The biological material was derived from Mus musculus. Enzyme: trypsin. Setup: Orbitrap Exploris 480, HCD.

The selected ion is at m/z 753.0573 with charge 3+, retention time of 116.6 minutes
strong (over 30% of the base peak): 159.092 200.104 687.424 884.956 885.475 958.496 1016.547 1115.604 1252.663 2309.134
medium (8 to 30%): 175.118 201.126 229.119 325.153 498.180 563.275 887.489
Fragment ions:
y1: 175.118
b2: 200.104
internal VE: 229.119
b4-NH3: 325.153
b11-NH3++: 563.275
y6: 687.424
y16++: 884.956
y8: 887.489
y17++: 958.496
y9: 1016.547
y10: 1115.604
y11: 1252.663
Matches:
- QAAAFTTSVQHVEAELSAQIR	90%
Modified residues: none
Bonds covered: 9 of 20
Protein's organism: Mus musculus
Measured neutral mass: 2256.150 Da
Stretches of unproven order: Q1-A2, T6-Q10, A14-E15, L16-I20